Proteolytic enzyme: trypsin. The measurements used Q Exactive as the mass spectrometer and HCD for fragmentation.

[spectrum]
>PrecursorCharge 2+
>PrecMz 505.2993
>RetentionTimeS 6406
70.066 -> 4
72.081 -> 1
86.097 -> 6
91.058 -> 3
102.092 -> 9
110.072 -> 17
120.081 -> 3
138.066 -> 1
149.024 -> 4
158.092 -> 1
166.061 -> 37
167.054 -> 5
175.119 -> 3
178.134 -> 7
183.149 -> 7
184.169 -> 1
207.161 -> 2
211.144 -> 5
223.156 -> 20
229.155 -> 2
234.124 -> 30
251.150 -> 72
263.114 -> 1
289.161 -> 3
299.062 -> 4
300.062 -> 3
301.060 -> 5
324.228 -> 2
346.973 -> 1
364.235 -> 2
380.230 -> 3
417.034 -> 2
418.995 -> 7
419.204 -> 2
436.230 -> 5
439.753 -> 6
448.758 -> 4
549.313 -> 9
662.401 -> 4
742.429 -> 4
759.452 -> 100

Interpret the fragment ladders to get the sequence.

Since the precursor at m/z 505.2993 has charge 2+, its neutral mass is 1008.584 Da.

From a start of water plus a proton (19.018), the y ions read from the C-terminal end:
y1 175.119: +156.101 = R
y? 289.161: +114.042 = a gap consistent with N, or G + G
y? 436.230: +147.069 = F
y? 549.313: +113.083 = L/I
y? 662.401: +113.088 = L/I
y? 759.452: +97.051 = P
Last y -> MH+ (whole peptide): 250.14 = possibly H + L/I (order not shown)

What the steps support is {250.14}PLLF{114.042}R; they leave the rest open. Each L may be isoleucine.

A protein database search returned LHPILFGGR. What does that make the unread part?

250.14: LH, 250.143 by calculation
114.042: GG, 114.043 by calculation
Its calculated mass is 1008.587 Da, and the precursor gives 1008.584.

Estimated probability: 99%
Annotated peaks: 70.066 -> P immonium, 86.097 -> L/I immonium, 110.072 -> H immonium, 120.081 -> F immonium, 158.092 -> y1-NH3+, 175.119 -> y1+, 183.149 -> internal PI-CO, 211.144 -> internal PI, 223.156 -> a2+, 251.150 -> b2+, 289.161 -> y3+, 324.228 -> internal PIL, 380.230 -> y7++, 419.204 -> y4-NH3+, 436.230 -> y4+, 448.758 -> y8++, 549.313 -> y5+, 662.401 -> y6+, 742.429 -> y7-NH3+, 759.452 -> y7+